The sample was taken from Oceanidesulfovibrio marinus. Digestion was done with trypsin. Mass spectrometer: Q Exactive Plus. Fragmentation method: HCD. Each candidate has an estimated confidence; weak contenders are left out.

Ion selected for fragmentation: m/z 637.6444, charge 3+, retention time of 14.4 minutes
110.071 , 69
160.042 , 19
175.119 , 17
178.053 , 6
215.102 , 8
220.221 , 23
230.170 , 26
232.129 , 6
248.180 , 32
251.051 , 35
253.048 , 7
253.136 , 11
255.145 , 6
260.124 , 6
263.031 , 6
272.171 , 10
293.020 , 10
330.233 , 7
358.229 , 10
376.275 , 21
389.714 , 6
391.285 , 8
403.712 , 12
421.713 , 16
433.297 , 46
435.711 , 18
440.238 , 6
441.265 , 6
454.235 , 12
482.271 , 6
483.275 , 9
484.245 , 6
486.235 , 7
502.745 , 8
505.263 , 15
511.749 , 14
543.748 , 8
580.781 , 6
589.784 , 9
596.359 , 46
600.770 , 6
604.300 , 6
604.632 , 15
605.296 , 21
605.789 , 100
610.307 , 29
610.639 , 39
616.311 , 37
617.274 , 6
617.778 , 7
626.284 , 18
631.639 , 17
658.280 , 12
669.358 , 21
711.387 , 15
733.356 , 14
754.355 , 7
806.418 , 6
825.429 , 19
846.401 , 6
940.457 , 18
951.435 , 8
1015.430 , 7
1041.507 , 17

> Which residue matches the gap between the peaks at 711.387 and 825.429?
Measured gap 114.042 versus residue mass 114.043: a match to asparagine (N).

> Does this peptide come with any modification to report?
Yes. Mods: a TMT 6/10/11-plex tag on the N-terminus, oxidation on M2 and a TMT 6/10/11-plex tag on K12.

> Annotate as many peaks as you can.
* 110.07 = H immonium
* 433.30 = y2
* 596.36 = y3
* 616.31 = precursor-CH4SO(3+)
* 230.17 = intact tag
* 376.28 = y1
* 669.36 = b4-CH4SO
* 825.43 = y5
* 435.71 = b5(2+)
* 940.46 = y6
* 631.64 = precursor-H2O(3+)
* 1041.51 = y7
* 505.26 = b2
* 711.39 = y4
* 733.36 = b4
* 658.28 = b9(2+)
* 358.23 = b1
* 589.78 = y8(2+)
* 543.75 = b7(2+)
* 330.23 = a1
* 486.24 = b6(2+)
* 806.42 = b5-CH4SO
* 600.77 = b8(2+)
* 580.78 = y8-H2O(2+)
* 441.27 = b2-CH4SO

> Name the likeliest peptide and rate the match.
1. [TMT6plex]-QM[Oxidation]PMHTDNDYGK[TMT6plex]	99%